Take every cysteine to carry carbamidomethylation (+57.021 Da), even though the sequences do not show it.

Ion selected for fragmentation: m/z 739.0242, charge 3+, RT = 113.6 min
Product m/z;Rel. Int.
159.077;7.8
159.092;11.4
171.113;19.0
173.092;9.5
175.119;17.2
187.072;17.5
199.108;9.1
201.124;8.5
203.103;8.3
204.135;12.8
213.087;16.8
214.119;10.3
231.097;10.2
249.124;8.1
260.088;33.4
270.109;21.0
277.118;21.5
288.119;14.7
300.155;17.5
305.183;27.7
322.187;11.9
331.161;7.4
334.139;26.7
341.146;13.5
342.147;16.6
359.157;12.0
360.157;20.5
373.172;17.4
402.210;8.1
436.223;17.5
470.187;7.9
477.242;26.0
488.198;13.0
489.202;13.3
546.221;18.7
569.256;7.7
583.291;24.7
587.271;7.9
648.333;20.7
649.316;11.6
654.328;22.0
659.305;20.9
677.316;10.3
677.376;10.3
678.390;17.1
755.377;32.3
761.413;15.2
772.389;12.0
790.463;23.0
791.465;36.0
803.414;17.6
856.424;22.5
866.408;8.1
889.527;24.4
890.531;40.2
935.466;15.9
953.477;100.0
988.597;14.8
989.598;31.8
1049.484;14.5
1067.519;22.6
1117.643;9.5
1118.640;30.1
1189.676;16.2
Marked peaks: 204.135 (y2 +GK) | 305.183 (y3 +T) | 436.223 (y4 +M) | 583.291 (y5 +F) | 654.328 (y6 +A) | 755.377 (y7 +T) | 856.424 (y8 +T) | 953.477 (y9 +P) | 477.242 (y9 2+) | 1067.519 (y10 +N) | 231.097 (b2 +ET) | 677.316 (b6) | 1049.484 (b10) | 935.466 (y9-H2O) | 213.087 (b2-H2O) | 360.157 (b3-H2O) | 489.202 (b4-H2O) | 546.221 (b5-H2O) | 659.305 (b6-H2O) | 772.389 (b7-H2O) | 203.103 (a2) | 649.316 (a6) | 159.077 (internal TG) | 171.113 (internal GL) | 173.092 (internal TA) | 199.108 (internal PT) | 201.124 (internal LS) | 214.119 (internal VN) | 249.124 (internal TF) | 260.088 (internal SGD) | 277.118 (internal FE) | 300.155 (internal EGL) | 334.139 (internal FEG) | 373.172 (internal LSGD)
Assignment: ETFEGLLSGDVNPTTAFMTGK
Estimated confidence: 99%
Mods: none | Calculated mass: 2214.0515 Da | Mass error: -0.3 ppm | Intensity explained: 57% | From protein: Sterol-binding domain protein (Pden_1830, A1B333) | Residues: 56-76 | Protein's organism: Paracoccus denitrificans | Observed mass: 2214.051 Da | Residues whose order the peaks leave open: E1-T2, F3-L6, L7-D10, G20-K21
Probable second peptide in the scan: DATAEVVLNQLFR, charge 2, m/z 738.40; its peaks: 175.119 (y1) | 187.072 (b2) | 288.119 (b3) | 322.187 (y2) | 359.157 (b4) | 488.198 (b5) | 587.271 (b6) | 677.376 (y5) | 889.527 (y7) | 988.597 (y8) | 1117.643 (y9)

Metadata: The sample comes from Paracoccus denitrificans PD1222. Experimental condition: strain: PD1222; material: cells; time: mid-exponential phase; extract: SDS lysate, tryptic peptides (SP3). The enzyme used for digestion was trypsin. Spectra were acquired on Q Exactive.